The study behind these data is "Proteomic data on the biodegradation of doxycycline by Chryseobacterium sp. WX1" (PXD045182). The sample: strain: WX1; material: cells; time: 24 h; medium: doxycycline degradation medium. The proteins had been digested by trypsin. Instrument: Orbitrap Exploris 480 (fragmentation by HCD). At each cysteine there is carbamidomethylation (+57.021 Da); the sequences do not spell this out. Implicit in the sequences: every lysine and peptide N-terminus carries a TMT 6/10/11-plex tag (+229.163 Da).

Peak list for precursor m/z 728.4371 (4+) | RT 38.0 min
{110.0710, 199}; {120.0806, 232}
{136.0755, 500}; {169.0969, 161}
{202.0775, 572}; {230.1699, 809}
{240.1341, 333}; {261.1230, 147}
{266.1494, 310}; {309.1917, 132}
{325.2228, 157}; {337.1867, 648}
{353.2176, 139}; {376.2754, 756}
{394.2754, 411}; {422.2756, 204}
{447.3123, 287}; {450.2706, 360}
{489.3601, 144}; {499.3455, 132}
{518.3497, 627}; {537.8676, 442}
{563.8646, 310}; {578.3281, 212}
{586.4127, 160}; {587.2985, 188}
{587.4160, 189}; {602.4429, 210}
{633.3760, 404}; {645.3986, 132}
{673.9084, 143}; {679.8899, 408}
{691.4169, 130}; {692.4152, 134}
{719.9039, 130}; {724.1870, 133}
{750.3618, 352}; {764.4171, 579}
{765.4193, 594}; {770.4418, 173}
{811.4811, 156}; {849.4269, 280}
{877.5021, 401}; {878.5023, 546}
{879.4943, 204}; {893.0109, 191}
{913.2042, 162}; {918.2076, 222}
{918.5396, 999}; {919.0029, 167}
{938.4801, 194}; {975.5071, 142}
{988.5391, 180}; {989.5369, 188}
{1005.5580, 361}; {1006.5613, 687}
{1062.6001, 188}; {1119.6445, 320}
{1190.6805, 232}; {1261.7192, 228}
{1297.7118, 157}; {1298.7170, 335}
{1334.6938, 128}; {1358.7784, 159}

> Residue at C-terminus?
The residue is lysine (K).

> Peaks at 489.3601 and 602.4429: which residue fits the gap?
Observed difference: 113.0828. Matching residue: leucine or isoleucine (L/I). Residue mass: 113.0841.

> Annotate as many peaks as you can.
120.0806,immonium F
136.0755,immonium Y
230.1699,cleaved tag
376.2754,y1
394.2754,b3++
489.3601,y2
499.3455,b5++
537.8676,y5++
563.8646,b6++
602.4429,y3
645.3986,b7++
673.9084,b8++
724.1870,precursor-NH3++++
770.4418,b14+++
811.4811,y10++
893.0109,y11++
919.0029,b12++
1005.5580,y13-NH3++
1062.6001,y14++

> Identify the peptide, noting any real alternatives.
TVKPLEYGFVEDKDILK, probability 99%
Likely co-fragmented peptide: NENYVPYVVETSVGLDR/3 at m/z 728.38, with b3 587.2985, b4 750.3618, b5 849.4269, y9 975.5071, y12 1334.6938